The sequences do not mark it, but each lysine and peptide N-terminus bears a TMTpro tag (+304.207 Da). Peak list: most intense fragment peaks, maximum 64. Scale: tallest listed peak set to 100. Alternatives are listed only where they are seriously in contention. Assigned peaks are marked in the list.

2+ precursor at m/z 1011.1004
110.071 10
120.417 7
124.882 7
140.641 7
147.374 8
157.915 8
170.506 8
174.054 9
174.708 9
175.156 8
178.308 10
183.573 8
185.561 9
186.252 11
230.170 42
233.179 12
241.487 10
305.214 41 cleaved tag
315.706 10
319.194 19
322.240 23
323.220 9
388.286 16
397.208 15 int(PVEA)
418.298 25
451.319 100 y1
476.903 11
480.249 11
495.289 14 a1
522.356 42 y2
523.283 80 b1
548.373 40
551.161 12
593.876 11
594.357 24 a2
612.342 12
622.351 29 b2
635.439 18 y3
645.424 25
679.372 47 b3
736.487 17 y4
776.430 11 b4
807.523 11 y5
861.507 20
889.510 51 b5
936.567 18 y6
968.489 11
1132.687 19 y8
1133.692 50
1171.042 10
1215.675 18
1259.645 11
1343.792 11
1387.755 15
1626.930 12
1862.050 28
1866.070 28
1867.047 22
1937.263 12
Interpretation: W(+31.99)VGPLPVEATLAK, fairly high, 90%
Molecular formula: C82[13C]14H155N17[15N]4O25; Precursor mass error: +0.4 ppm; Matched intensity: 45%; Taxon: Mus musculus; Neutral mass: 2020.186 Da

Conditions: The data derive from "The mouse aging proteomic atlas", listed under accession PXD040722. The sample was prepared from Mus musculus. Experimental condition: strain: C57BL/6J; genotype: wild type; mixed in run: ages 6, 15, 24 and 30 months. Enzyme used for proteolysis: trypsin. These spectra were measured on Orbitrap Fusion Lumos.